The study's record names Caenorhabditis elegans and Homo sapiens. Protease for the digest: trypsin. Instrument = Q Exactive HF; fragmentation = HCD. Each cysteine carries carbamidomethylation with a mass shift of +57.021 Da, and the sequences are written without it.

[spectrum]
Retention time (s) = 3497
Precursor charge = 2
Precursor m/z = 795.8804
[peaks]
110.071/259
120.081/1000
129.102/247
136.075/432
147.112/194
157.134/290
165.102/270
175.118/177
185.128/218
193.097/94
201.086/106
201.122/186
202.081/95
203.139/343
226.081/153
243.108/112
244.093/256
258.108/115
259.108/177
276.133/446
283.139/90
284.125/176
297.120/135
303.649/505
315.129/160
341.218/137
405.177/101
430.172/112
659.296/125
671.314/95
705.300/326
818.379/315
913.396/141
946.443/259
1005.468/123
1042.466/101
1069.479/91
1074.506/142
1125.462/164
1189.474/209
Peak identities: 203.139 [y2 +LA], 276.133 [b2 +FQ], 405.177 [b3 +E], 705.300 [b5 +YH], 818.379 [b6 +I], 946.443 [b7 +Q], 1074.506 [b8 +Q], 659.296 [b10^2 +NE], 185.128 [y2-18], 259.108 [b2-17], 201.086 [int. EA], 226.081 [int. NE-18], 243.108 [int. QN], 244.093 [int. NE], 258.108 [int. QE], 297.120 [int. NEA-18], 315.129 [int. NEA], 430.172 [int. EYH], 110.071 [H immonium], 120.081 [F immonium], 136.075 [Y immonium]
Top candidate: FQEYHIQQNEALA (confidence 99%)
Elemental formula: C71H103N19O23; Calculated monoisotopic mass: 1589.7474 Da; Error: -0.7 ppm; Bond coverage: 8 of 12; Species: Homo sapiens; Neutral mass: 1589.746 Da; Specificity: one end was not made by the enzyme